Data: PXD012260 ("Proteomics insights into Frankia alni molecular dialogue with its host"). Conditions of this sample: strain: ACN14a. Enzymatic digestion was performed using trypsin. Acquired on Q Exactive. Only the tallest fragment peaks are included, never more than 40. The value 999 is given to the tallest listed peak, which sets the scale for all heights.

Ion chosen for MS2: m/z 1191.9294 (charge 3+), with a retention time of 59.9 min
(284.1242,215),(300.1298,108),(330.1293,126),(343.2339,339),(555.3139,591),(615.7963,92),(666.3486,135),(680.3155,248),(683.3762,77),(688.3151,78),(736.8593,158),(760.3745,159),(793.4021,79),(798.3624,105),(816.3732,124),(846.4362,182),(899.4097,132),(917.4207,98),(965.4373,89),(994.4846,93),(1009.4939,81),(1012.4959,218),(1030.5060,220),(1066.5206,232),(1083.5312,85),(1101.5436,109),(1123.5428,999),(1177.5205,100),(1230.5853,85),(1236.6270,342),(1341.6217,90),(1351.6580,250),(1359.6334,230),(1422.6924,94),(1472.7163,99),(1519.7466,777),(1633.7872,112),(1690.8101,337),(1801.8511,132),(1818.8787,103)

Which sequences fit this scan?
{"TLTDQEQTIAEELLAVQGNPADIGGYYQPDPVK": 0.99}

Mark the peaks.
284.12 [internal-PAD] | 300.13 [internal-QGN] | 330.13 [internal-AEE] | 343.23 [y3] | 555.31 [y5] | 666.35 [y6-NH3] | 683.38 [y6] | 688.32 [b6] | 760.37 [y14^2] | 798.36 [b7-H2O] | 816.37 [b7] | 846.44 [y7] | 899.41 [b8-H2O] | 917.42 [b8] | 1009.49 [y8] | 1012.50 [b9-H2O] | 1030.51 [b9] | 1066.52 [y9] | 1083.53 [b10-H2O] | 1101.54 [b10] | 1123.54 [y10] | 1230.59 [b11] | 1236.63 [y11] | 1341.62 [b12-H2O] | 1351.66 [y12] | 1359.63 [b12] | 1422.69 [y13] | 1472.72 [b13] | 1519.75 [y14] | 1633.79 [y15] | 1690.81 [y16] | 1801.85 [y17-NH3] | 1818.88 [y17]